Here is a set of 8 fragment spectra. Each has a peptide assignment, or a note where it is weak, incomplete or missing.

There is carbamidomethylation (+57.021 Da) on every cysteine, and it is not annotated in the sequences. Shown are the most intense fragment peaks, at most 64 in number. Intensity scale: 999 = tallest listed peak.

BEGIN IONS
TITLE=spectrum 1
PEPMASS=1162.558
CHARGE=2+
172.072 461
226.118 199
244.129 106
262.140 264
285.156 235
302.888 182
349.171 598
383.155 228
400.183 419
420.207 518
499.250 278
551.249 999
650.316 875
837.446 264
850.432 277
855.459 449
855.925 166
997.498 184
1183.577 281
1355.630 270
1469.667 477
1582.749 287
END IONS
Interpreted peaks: {"y2": 262.14, "y3": 349.17, "y4": 420.21, "y5": 551.25, "y6": 650.32, "y8": 850.43, "y9": 997.50, "y10": 1183.58, "y12": 1355.63, "y13": 1469.67, "y14": 1582.75, "y15^2+": 855.93, "b2": 172.07, "b3": 285.16, "b4": 400.18, "b5": 499.25, "b8": 855.46, "y2-18": 244.13, "b4-17": 383.16, "b8-18": 837.45}
Top hit: GNLDVDKLNGDWFSIVMASDK, 90%
Chemical formula: C102H158N26O34S; Backbone bonds with an ion: 16 of 20

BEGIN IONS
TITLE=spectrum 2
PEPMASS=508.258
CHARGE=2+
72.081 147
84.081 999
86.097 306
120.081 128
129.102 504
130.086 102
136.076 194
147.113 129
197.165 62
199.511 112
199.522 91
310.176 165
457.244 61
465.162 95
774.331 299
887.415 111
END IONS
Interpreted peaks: {"y1": 147.11, "y2": 310.18, "y3": 457.24, "y6": 774.33, "y7": 887.42, "y1-18": 129.10, "y1-17": 130.09, "internal-DSDF": 465.16, "imm K-17": 84.08, "imm L/I": 86.10, "imm F": 120.08, "imm Y": 136.08}
Top hit: KIDSDFYK, 99%
Chemical formula: C47H70N10O15; Backbone bonds with an ion: 5 of 7

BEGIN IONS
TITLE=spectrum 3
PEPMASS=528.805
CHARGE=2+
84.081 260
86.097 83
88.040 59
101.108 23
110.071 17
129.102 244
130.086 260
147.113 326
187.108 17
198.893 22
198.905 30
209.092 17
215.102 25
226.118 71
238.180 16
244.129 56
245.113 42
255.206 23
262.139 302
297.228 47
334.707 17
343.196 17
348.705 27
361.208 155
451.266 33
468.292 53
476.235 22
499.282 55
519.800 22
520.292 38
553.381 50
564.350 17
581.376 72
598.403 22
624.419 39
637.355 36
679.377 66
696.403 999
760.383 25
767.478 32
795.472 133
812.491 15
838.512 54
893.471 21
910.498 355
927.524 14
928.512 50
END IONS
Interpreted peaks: -
Top hit: unknown

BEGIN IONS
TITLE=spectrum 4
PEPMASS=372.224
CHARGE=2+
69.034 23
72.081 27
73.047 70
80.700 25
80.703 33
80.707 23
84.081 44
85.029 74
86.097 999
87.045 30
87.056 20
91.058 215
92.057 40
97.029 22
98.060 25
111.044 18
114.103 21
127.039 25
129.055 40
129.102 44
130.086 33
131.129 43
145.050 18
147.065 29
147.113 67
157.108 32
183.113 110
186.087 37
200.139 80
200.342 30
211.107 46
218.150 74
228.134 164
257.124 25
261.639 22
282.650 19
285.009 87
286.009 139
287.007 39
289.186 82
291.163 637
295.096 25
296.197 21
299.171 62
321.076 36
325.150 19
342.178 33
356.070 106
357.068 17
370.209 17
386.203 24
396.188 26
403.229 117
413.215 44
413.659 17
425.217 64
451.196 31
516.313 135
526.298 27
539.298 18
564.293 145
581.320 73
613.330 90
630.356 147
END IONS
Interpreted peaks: {"y1": 147.11, "y2": 218.15, "y3": 289.19, "y4": 403.23, "y5": 516.31, "y6": 630.36, "b2": 228.13, "b5": 526.30, "y1-18": 129.10, "y1-17": 130.09, "y4-17": 386.20, "y6-17": 613.33, "b2-17": 211.11, "a2": 200.14, "internal-NA": 186.09, "internal-NAA": 257.12, "internal-INA": 299.17, "internal-NIN": 342.18, "internal-INAA": 370.21, "internal-NINA": 413.22, "imm K-17": 84.08, "imm L/I": 86.10, "imm N": 87.06}
Top hit: LNINAAK, 95%
Chemical formula: C32H58N10O10; Backbone bonds with an ion: 6 of 6

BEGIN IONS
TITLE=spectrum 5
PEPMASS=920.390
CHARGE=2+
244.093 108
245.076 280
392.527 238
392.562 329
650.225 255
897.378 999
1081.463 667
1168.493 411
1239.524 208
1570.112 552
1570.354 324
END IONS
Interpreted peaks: {"y8": 897.38, "y10": 1081.46, "y11": 1168.49, "y12": 1239.52, "b2": 245.08, "internal-NE": 244.09, "internal-PGGCYD": 650.23}
Top hit: EDLNEASPSPGGCYDTK, 90%
Chemical formula: C75H114N20O32S; Backbone bonds with an ion: 5 of 16

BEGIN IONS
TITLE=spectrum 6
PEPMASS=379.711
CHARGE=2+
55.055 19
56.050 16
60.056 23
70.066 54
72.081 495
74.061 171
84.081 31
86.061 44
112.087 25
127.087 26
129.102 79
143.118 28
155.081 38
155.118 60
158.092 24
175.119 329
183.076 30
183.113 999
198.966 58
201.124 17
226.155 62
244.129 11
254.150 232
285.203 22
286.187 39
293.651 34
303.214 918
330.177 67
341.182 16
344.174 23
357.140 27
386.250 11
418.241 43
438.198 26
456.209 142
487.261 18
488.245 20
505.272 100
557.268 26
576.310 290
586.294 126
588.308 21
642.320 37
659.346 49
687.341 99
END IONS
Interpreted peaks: -
Top hit: unknown

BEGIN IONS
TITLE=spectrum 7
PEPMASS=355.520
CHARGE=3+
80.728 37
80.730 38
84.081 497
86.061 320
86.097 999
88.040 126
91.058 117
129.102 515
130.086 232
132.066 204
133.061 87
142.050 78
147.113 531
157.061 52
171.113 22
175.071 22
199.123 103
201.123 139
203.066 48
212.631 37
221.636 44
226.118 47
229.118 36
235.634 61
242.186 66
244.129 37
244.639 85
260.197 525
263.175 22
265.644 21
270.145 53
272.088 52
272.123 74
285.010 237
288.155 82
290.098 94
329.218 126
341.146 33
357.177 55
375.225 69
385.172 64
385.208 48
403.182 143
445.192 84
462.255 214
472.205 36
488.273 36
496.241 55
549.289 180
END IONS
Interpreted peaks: -
Top hit: not identified

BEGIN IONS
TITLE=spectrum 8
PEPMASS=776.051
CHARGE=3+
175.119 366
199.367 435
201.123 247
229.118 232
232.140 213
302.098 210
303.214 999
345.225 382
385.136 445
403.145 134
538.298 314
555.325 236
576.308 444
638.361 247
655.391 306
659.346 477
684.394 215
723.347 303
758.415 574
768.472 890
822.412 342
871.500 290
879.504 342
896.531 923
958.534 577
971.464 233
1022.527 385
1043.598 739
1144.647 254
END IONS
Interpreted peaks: -
Top hit: unknown

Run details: The sample was obtained from Rattus norvegicus. Enzymatic digestion was performed using trypsin.